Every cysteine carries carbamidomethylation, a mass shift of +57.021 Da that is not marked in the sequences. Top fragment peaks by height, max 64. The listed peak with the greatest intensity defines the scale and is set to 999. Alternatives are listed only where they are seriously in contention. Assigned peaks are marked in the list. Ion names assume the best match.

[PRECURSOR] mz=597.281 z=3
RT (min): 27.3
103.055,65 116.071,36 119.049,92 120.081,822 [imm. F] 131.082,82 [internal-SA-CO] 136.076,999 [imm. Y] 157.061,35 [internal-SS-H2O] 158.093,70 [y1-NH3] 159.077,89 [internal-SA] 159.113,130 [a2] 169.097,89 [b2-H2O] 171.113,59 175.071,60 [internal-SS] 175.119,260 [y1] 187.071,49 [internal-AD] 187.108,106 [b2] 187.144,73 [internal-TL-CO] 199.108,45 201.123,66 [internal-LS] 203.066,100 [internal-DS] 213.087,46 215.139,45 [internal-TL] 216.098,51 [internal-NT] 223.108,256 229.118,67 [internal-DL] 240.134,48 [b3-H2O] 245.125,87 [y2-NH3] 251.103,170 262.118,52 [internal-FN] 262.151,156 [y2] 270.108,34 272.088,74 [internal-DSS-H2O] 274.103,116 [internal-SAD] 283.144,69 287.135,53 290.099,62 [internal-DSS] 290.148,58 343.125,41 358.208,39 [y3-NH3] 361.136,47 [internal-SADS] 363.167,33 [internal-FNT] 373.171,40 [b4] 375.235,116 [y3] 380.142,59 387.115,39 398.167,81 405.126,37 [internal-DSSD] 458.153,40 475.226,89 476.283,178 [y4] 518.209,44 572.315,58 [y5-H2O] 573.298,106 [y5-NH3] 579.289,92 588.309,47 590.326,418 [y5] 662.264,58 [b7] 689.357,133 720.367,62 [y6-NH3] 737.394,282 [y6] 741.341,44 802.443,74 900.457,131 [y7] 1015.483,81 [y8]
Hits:
  VSADSSDLDYFNTLSR (prob. 0.99)
PTMs: none | Molecular formula: C76H116N20O30 | Calculated monoisotopic mass: 1788.8166 Da | Bonds covered: 11 of 15 | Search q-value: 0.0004 | Order not shown by the fragments: V1-S2, A3-D4, S5-D7

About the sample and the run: Digestion of the proteins employed trypsin. What were the spectra measured on? Q Exactive.